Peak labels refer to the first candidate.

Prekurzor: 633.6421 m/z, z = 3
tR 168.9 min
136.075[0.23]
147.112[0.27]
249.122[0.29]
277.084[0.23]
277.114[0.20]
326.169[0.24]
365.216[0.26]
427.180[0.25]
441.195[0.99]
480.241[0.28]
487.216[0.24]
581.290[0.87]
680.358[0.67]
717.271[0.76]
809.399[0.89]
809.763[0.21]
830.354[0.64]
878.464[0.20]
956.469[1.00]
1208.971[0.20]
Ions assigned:
ion	m/z
y1 +K	147.112
y3 +AF	365.216
y4 +D	480.241
y5 +T	581.290
y6 +V	680.358
y7 +E	809.399
y8 +F	956.469
b2 +M[+15.9949]E	277.084
b4 +PI	487.216
b6 +DD	717.271
b7 +I	830.354
int(PID)	326.169
int(PIDD)	441.195
Top candidate: M[+15.9949]EPIDDILFEVTDAFK
Assignment confidence: weak
Close rivals: M[+15.9949]EPIDDLLFEVTDAFK [weak]
The I/L forms fit the peaks equally well.

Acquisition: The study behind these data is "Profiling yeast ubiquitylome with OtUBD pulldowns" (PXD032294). Sample source (organism): Saccharomyces cerevisiae. The study tests an affinity resin built from a high-affinity ubiquitin-binding domain (OtUBD) for enriching ubiquitylated proteins from budding yeast lysates. One experiment compares OtUBD resin with a control resin under native and denaturing lysis. A second compares OtUBD-enriched ubiquitylomes of wild-type yeast with E3 ligase deletion strains (bre1Δ, pib1Δ) by label-free quantitation. Enzymatic digestion was performed using trypsin. The peptides were measured on Q Exactive.